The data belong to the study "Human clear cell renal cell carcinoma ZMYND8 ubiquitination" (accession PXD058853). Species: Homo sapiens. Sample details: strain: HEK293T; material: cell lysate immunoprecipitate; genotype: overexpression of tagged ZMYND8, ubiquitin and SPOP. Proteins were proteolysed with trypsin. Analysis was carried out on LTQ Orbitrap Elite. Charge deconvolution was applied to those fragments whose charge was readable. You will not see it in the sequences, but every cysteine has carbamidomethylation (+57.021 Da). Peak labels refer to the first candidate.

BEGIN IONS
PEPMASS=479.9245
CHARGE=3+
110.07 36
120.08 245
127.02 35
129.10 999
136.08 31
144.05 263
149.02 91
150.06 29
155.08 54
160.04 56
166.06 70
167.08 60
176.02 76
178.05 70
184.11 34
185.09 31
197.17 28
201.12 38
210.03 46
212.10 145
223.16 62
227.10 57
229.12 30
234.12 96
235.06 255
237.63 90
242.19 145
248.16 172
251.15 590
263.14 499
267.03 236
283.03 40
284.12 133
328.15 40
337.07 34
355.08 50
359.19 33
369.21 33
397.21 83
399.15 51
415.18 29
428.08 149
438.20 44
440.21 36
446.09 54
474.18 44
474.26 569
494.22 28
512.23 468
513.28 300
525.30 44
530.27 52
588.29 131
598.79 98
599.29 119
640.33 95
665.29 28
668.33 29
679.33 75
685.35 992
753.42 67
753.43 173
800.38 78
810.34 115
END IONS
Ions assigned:
* 248.16 = y2
* 474.26 = y4
* 237.63 = y4^2+
* 588.29 = y5
* 685.35 = y6
* 800.38 = y7
* 598.79 = y11^2+
* 242.19 = b2
* 525.30 = b5
* 753.42 = b7
* 129.10 = y1-H2O
* 359.19 = y3-H2O
* 229.12 = y4-NH3^2+
* 668.33 = y6-NH3
* 284.12 = internal-PGE
* 397.21 = internal-PGEI
* 415.18 = internal-GEID
* 438.20 = internal-PNPE
* 440.21 = internal-IDPN
* 512.23 = internal-PGEID
Call: LKPGEIDPNPETK (0.99)
PTMs: none
Elemental formula: C63H104N16O22
Theoretical neutral mass: 1436.7511 Da
Error: +0.4 ppm
Backbone bonds with an ion: 7 of 12
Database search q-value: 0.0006
Protein's organism: Homo sapiens